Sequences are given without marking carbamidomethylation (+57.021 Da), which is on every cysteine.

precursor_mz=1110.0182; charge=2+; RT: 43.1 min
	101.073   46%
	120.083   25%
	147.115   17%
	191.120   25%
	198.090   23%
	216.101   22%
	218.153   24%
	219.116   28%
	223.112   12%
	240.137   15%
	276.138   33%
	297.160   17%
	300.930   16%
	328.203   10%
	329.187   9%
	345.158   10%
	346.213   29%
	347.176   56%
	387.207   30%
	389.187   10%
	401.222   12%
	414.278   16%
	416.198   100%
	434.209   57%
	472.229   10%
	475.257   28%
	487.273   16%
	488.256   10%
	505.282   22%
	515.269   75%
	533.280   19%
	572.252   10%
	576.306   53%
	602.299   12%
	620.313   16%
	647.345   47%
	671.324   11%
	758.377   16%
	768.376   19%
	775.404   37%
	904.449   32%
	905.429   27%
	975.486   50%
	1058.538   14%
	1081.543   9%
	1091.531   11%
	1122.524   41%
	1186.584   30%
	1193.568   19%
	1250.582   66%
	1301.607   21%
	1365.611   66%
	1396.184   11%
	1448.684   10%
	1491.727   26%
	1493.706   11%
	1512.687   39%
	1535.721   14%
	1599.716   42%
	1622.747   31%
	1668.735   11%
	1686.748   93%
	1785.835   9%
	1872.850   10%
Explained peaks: y1 +K = 147.12 | y2 +A = 218.15 | y3 +Q = 346.21 | y4 +E = 475.26 | y5 +T = 576.31 | y6 +A = 647.35 | y7 +Q = 775.40 | y8 +E = 904.45 | y9 +A = 975.49 | y10 +M[Oxidation] = 1122.52 | y11 +A = 1193.57 | y12 +G = 1250.58 | y13 +D = 1365.61 | y14 +F = 1512.69 | y15 +S = 1599.72 | y16 +S = 1686.75 | y18 +SV = 1872.85 | b2 +AF = 219.12 | b3 +Q = 347.18 | b4 +S = 434.21 | b5 +V = 533.28 | b6 +S = 620.31 | y3-H2O = 328.20 | y3-NH3 = 329.19 | y7-NH3 = 758.38 | y12-CH4SO = 1186.58 | y13-CH4SO = 1301.61 | y14-CH4SO = 1448.68 | y15-CH4SO = 1535.72 | y16-CH4SO = 1622.75 | y16-H2O = 1668.74 | b4-H2O = 416.20 | b5-H2O = 515.27 | b6-H2O = 602.30 | a2 = 191.12 | a5 = 505.28 | int(QS-H2O) = 198.09 | int(QS) = 216.10 | int(FQ) = 276.14 | immonium Q = 101.07 | immonium F = 120.08
What it could be:
1) AFQSVSSFDGAM[Oxidation]AEQATEQAK, 0.99
Modified residues: oxidation on M12 | Precursor error: +16.7 ppm | Explained intensity: 81% | Precursor neutral mass: 2218.022 Da | Order not shown by the fragments: A1-F2

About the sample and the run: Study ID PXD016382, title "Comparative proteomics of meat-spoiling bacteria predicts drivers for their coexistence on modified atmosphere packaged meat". Conditions of this sample: material: bacterial cells; medium: meat simulation medium; time: exponential growth phase. Digest: trypsin. How were the spectra acquired? On Q Exactive HF-X, using HCD.